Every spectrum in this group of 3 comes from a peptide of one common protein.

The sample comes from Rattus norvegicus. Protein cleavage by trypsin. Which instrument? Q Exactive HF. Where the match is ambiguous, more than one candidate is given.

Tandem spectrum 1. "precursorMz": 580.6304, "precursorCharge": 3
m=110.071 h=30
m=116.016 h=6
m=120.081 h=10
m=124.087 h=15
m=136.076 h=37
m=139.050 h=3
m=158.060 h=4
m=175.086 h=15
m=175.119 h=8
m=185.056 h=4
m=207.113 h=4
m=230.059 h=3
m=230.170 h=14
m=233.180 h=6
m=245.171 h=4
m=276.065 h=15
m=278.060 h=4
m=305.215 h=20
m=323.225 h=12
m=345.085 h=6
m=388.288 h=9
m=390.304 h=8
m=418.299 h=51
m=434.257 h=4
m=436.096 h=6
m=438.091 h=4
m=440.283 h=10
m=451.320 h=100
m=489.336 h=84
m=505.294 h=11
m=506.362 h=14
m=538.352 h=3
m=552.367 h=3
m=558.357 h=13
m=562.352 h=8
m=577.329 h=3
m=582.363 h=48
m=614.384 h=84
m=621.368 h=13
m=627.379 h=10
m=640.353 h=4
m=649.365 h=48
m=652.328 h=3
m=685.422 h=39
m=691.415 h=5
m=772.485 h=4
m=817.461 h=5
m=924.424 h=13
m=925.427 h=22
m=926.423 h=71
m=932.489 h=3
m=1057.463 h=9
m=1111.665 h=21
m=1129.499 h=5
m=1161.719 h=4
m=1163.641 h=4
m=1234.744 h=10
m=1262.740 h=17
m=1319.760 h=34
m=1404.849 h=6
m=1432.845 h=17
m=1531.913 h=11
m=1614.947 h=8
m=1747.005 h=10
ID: [+304.2071]-LAC[+57.0215]C[+57.0215]DMAYK[+304.2071] (99%)
Fragment matches: Y immonium = 136.076 | internal-C[+57.0215]D = 276.065 | intact tag = 305.215 | a1 = 390.304 | b1 = 418.299 | internal-C[+57.0215]C[+57.0215]D = 436.096 | y1 = 451.320 | b2 = 489.336 | y2 = 614.384 | a3 = 621.368 | b3 = 649.365 | y3 = 685.422 | b5 = 924.424

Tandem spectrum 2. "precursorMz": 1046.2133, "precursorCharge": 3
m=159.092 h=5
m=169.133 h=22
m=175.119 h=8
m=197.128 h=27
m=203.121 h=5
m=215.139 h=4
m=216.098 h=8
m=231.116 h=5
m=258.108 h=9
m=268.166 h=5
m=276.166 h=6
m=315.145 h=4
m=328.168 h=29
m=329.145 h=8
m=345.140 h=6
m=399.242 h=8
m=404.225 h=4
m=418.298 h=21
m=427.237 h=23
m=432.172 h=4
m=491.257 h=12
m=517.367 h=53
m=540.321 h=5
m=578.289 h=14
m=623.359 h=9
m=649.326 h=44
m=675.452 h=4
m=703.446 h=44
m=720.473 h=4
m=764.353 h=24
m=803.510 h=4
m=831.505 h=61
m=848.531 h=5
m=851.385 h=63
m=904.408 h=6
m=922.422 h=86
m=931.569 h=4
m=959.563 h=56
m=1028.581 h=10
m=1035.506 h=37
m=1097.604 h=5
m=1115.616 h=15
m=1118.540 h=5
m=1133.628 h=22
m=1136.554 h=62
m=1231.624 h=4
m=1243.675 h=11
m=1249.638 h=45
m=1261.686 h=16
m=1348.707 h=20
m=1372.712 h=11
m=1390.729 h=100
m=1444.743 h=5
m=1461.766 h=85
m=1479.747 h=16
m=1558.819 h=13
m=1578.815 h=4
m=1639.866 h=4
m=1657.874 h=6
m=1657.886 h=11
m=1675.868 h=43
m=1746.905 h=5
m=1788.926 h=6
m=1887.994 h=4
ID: [+304.2071]-LVWQQSSQEAPVMVITLASDASSQTR (99%)
Fragment matches: W immonium = 159.092 | internal-PV-CO = 169.133 | y1 = 175.119 | internal-PV = 197.128 | internal-VM-CO = 203.121 | internal-IT = 215.139 | internal-QS = 216.098 | internal-VM = 231.116 | internal-QE = 258.108 | internal-APV = 268.166 | y2 = 276.166 | internal-WQ = 315.145 | internal-PVM = 328.168 | internal-QEA = 329.145 | internal-SQE = 345.140 | y3 = 404.225 | b1 = 418.298 | internal-PVMV = 427.237 | internal-SSQE = 432.172 | y4 = 491.257 | b2 = 517.367 | internal-PVMVI = 540.321 | y5 = 578.289 | y6 = 649.326 | a3 = 675.452 | b3 = 703.446 | y7 = 764.353 | a4 = 803.510 | b4 = 831.505 | y8 = 851.385 | y9-H2O = 904.408 | y9 = 922.422 | a5 = 931.569 | b5 = 959.563 | b6-H2O = 1028.581 | y10 = 1035.506 | b7-H2O = 1115.616 | y11-H2O = 1118.540 | b7 = 1133.628 | y11 = 1136.554 | y12-H2O = 1231.624 | b8-H2O = 1243.675 | y12 = 1249.638 | b8 = 1261.686 | y13 = 1348.707 | b9-H2O = 1372.712 | b9 = 1390.729 | b10-NH3 = 1444.743 | b10 = 1461.766 | y14 = 1479.747 | b11 = 1558.819 | y15 = 1578.815 | b12-H2O = 1639.866 | b12 = 1657.886 | y16 = 1675.868 | y17 = 1746.905 | b13 = 1788.926 | b14 = 1887.994

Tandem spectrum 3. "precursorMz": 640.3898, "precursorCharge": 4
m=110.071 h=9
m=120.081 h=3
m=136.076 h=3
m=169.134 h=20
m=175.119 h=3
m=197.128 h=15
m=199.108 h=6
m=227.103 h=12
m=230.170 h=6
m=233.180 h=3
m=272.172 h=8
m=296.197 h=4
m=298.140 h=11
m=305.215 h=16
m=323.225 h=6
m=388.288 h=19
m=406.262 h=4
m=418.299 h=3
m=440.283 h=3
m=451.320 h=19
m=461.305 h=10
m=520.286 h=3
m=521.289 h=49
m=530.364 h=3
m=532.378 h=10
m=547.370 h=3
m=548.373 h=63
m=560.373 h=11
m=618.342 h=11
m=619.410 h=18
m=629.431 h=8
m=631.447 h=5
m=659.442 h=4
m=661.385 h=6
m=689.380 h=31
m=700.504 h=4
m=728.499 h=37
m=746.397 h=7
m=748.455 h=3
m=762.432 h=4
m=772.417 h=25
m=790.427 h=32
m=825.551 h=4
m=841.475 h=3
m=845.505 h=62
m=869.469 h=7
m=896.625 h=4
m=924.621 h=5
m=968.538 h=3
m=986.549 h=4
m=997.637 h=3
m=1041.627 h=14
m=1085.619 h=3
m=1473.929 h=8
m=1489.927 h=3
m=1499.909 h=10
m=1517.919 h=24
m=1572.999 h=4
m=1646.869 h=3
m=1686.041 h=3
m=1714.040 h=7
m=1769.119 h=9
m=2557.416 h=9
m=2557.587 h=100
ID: [+304.2071]-TDPATPVVK[+304.2071]PVPEAPK[+304.2071] (99%)
Fragment matches: internal-PV-CO = 169.134 | internal-PV = 197.128 | internal-TP = 199.108 | internal-PE = 227.103 | internal-PVV = 296.197 | internal-PEA = 298.140 | intact tag = 305.215 | b1 = 406.262 | y1 = 451.320 | b2 = 521.289 | y2-H2O = 530.364 | internal-VK[+304.2071] = 532.378 | y2 = 548.373 | b3 = 618.342 | y3 = 619.410 | internal-VK[+304.2071]P = 629.431 | internal-VVK[+304.2071] = 631.447 | a4 = 661.385 | b4 = 689.380 | internal-PVVK[+304.2071] = 728.499 | y4 = 748.455 | a5 = 762.432 | b5-H2O = 772.417 | b5 = 790.427 | internal-PVVK[+304.2071]P = 825.551 | y5 = 845.505 | b6-H2O = 869.469 | internal-PVVK[+304.2071]PV = 924.621 | b7-H2O = 968.538 | b7 = 986.549 | y7 = 1041.627 | b8 = 1085.619 | y8 = 1473.929 | a9 = 1489.927 | b9-H2O = 1499.909 | b9 = 1517.919 | y9 = 1572.999 | a11 = 1686.041 | b11 = 1714.040 | y11 = 1769.119

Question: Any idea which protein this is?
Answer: Protein bassoon (Bsn, O88778).